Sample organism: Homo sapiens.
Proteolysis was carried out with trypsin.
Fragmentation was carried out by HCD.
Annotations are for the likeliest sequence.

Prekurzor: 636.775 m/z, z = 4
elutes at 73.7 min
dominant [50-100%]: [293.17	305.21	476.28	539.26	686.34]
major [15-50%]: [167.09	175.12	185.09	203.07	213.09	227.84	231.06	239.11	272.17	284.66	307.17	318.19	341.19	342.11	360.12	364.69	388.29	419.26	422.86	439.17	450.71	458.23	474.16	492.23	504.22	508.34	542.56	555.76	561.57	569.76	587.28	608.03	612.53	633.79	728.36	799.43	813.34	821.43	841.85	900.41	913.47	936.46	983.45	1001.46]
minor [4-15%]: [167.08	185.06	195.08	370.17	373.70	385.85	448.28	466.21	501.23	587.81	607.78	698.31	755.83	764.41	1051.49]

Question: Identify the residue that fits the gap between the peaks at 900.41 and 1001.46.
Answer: Taking the difference yields 101.05, in agreement with threonine (T), residue mass 101.05.

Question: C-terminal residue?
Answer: D, aspartate.

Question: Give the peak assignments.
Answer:
419.26	b1
476.28	b2
307.17	b3 2+
728.36	b4
364.69	b4 2+
900.41	b6
450.71	b6 2+
1001.46	b7
501.23	b7 2+
569.76	b8 2+
633.79	b9 2+
422.86	b9 3+
698.31	b10 2+
755.83	b11 2+
504.22	b11 3+
813.34	b12 2+
542.56	b12 3+
841.85	b13 2+
561.57	b13 3+
203.07	y2-H3PO4
318.19	y3-H3PO4 2+
764.41	y4-H3PO4
821.43	y5-H3PO4
936.46	y6-H3PO4
1051.49	y7-H3PO4
983.45	b7-H2O
492.23	b7-H2O 2+
448.28	a2
231.06	int DD
239.11	int TH
305.21	whole tag

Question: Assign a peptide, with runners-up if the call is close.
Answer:
1. [TMTpro]-NGHDGDTHQEDDGEK[TMTpro]S[Phospho]D: firm

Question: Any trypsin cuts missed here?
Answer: 1 missed: after K15.